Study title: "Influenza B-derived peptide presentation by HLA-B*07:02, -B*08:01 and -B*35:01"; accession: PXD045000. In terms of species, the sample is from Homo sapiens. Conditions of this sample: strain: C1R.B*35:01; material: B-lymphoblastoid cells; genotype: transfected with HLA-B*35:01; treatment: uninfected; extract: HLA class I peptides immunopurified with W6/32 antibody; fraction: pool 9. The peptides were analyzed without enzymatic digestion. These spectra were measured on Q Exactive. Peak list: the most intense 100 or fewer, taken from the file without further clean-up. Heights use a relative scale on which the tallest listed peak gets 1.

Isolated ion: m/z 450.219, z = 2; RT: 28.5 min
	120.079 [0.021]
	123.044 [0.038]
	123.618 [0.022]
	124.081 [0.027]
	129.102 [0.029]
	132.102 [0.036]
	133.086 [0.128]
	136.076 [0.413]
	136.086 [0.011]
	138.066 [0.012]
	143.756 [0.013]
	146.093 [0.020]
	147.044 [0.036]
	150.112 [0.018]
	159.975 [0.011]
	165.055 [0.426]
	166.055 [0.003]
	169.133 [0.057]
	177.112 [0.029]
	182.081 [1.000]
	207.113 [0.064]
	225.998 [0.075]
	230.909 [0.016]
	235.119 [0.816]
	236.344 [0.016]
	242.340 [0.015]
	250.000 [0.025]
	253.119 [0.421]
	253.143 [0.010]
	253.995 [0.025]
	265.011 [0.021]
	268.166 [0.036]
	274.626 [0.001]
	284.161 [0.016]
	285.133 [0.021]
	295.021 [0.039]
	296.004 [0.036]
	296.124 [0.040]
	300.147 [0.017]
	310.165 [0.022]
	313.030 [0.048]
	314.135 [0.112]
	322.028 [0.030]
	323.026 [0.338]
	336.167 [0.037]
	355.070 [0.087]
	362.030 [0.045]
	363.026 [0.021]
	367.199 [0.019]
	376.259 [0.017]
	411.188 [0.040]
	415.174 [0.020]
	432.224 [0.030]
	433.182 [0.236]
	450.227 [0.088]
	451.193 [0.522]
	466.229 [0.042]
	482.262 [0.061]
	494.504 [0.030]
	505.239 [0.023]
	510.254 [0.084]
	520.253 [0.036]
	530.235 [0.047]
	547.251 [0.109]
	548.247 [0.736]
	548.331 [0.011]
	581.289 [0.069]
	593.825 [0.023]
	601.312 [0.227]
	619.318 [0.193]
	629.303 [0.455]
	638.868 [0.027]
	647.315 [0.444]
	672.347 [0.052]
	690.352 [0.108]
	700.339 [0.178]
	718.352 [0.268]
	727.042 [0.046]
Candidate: HPTDPVAY
ID confidence: 0.99
Elemental formula: C41H58N10O13 | Calculated mass: 898.4185 Da | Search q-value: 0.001 | Source protein: Phospholipase DDHD1 (DDHD1, Q8NEL9) | Taxon: Homo sapiens | Measured neutral mass: 898.423 Da
Identified fragments:
182.081 y(1)+
235.119 b(2)+
548.247 b(5)+
629.303 b(6)-H2O+
647.315 b(6)+
253.119 y(2)+
136.076 Y immonium
718.352 b(7)+
433.182 b(4)-H2O+
619.318 a(6)+
700.339 b(7)-H2O+
314.135 int(PTD)
690.352 a(7)+
510.254 int(PTDPV)
530.235 b(5)-H2O+
296.124 int(PTD-H2O)
411.188 int(PTDP)
336.167 b(3)+
268.166 int(PVA)
520.253 a(5)+
274.626 b(5)++